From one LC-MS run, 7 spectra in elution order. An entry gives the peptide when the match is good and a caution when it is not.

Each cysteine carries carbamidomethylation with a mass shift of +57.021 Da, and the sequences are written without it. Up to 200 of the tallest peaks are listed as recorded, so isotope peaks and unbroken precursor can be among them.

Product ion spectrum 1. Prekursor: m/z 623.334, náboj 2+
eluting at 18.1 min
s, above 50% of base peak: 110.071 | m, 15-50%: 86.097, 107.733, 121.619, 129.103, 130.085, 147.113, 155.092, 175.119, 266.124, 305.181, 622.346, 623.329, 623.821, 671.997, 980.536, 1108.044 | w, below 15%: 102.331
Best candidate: HQLGLYQTTGK
Conf.: 90%
Other possibilities: n/a
Intensity explained: 63%; Protein's organism: Aspergillus brasiliensis
Peak labels: imm L/I (86.097); imm H (110.071); y1-H2O (129.103); y1-NH3 (130.085); y1 (147.113); b2 (266.124); y3 (305.181); parent^2 (623.329); y9 (980.536)

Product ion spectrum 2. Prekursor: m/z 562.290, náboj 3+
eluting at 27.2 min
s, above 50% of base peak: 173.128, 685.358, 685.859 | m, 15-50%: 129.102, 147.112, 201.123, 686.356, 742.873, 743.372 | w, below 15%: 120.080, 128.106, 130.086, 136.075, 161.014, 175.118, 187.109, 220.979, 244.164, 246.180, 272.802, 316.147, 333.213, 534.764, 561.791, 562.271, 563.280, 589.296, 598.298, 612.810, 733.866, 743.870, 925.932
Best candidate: TVDPFTRKDEYSVK
Conf.: 90%
Other possibilities: n/a
Intensity explained: 83%; Protein's organism: Aspergillus brasiliensis
Peak labels: imm F (120.080); y1-H2O (129.102); y1-NH3 (130.086); imm Y (136.075); y1 (147.112); a2 (173.128); b2 (201.123); y2 (246.180); b3 (316.147); y3 (333.213); y11^2 (685.358); y11^2 isotope (685.859); y11^2 2nd isotope (686.356); y12-H2O^2 (733.866); y12^2 (742.873); y12^2 isotope (743.372); y12^2 2nd isotope (743.870)

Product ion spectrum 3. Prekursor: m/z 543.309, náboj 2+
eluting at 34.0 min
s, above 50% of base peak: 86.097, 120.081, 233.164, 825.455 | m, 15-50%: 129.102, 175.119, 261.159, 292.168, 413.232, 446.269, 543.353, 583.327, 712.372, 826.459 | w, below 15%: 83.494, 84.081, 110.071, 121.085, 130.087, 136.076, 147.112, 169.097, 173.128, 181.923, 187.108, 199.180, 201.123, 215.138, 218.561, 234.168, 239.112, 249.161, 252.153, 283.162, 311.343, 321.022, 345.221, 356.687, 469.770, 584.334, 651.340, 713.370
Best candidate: FILEHTGIR
Conf.: 99%
Other possibilities: n/a
Intensity explained: 79%; Protein's organism: Aspergillus brasiliensis
Peak labels: imm L/I (86.097); imm H (110.071); imm F (120.081); imm F isotope (121.085); y1 (175.119); a2 (233.164); a2 isotope (234.168); int. HT (239.112); b2 (261.159); y5-H2O^2 (283.162); y5^2 (292.168); y3 (345.221); y6^2 (356.687); y7^2 (413.232); y4 (446.269); y8^2 (469.770); y5 (583.327); y5 isotope (584.334); y6 (712.372); y6 isotope (713.370); y7 (825.455); y7 isotope (826.459)

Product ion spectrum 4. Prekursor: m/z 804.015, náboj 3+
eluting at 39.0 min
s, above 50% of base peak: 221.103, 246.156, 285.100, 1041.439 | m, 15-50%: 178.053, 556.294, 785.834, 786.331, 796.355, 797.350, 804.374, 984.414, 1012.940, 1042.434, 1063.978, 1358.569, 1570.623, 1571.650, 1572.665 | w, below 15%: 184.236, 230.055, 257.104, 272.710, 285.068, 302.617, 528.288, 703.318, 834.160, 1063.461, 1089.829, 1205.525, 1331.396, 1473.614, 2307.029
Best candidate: M[Oxidation]HTFGLHPDGPFGGM[Oxidation]GGSAYDAR
Conf.: 65%
Other possibilities: M[Oxidation]HTFGLHPDGP[Oxidation]FGGMGGSAYDAR [20%]
Protein's organism: Aspergillus brasiliensis
Peak labels (best match): b2-CH4SO (221.103); y2 (246.156); a2 (257.104); b2 (285.100); b6 (703.318); y16^2 (785.834); y16^2 isotope (786.331); y8 (796.355); y20^2 (1012.940); y21^2 (1063.461); y14 (1358.569); y15 (1473.614); y16 (1570.623)

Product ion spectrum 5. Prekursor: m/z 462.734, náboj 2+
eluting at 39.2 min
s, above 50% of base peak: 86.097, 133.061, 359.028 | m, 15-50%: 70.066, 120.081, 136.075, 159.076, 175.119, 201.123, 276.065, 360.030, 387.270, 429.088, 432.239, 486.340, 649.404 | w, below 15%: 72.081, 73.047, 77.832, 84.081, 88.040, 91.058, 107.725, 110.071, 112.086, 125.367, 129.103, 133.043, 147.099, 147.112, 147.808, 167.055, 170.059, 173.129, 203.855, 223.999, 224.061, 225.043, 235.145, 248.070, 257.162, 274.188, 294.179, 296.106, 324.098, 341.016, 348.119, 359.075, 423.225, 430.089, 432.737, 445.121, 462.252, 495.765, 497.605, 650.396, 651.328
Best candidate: DCYVLVR
Conf.: 99%
Other possibilities: n/a
Intensity explained: 35%; Protein's organism: Aspergillus brasiliensis
Peak labels: imm V (72.081); imm L/I (86.097); a1 (88.040); imm R-NH3 (112.086); imm C(cam) (133.043); imm Y (136.075); y1 (175.119); a2 (248.070); y2-NH3 (257.162); y2 (274.188); b2 (276.065); y3 (387.270); y4 (486.340); y5 (649.404)

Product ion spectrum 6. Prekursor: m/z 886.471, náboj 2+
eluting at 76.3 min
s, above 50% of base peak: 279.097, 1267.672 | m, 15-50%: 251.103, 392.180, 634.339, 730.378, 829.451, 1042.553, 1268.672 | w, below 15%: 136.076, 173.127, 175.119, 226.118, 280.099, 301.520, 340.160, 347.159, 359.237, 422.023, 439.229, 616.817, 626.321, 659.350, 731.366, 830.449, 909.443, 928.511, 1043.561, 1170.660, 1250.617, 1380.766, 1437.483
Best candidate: DYLLPQNVVANADLAR
Conf.: 99%
Other possibilities: n/a
Intensity explained: 91%; Protein's organism: Aspergillus brasiliensis
Peak labels: imm Y (136.076); y1 (175.119); int. PQ (226.118); a2 (251.103); b2 (279.097); b2 isotope (280.099); int. PQN (340.160); y3 (359.237); b3 (392.180); int. PQNV (439.229); y12^2 (634.339); y6 (659.350); b6 (730.378); y8 (829.451); y8 isotope (830.449); y9 (928.511); b9 (1042.553); b9 isotope (1043.561); y12 (1267.672); y12 isotope (1268.672); y13 (1380.766)

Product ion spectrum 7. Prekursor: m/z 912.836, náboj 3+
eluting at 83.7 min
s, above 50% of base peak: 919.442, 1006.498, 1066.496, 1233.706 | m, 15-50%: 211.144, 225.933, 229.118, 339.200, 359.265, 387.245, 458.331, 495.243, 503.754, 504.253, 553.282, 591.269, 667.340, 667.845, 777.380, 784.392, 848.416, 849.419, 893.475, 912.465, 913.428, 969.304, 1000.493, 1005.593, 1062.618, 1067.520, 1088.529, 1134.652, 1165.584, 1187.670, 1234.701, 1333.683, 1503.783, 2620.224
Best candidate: KLVPLEPEVEVPLQVFAASVEETGR
Conf.: 90%
Other possibilities: n/a
Intensity explained: 48%; Protein's organism: Aspergillus brasiliensis
Peak labels: b4-NH3^2 (211.144); int. EV (229.118); int. PLQ (339.200); y5 (591.269); y7 (777.380); y8 (848.416); y8 isotope (849.419); y9 (919.442); b9 (1005.593); y10 (1066.496); b10 (1134.652); y11 (1165.584); b11 (1233.706); b11 isotope (1234.701); y14 (1503.783)
Likely also present: QHAPVSGTVEVIDVIQGAAYLEVLVK (3+), giving y3 (359.265); y4 (458.331); b10 (1006.498); y10 (1062.618)

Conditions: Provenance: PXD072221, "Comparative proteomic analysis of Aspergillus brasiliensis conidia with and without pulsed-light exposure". The specimen is from Aspergillus brasiliensis CBS 101740. The sample: strain: CBS 101740; material: conidia; treatment: pulsed light; dose: 1.24 J/cm2. The digesting enzyme was trypsin. Instrument: Q Exactive HF.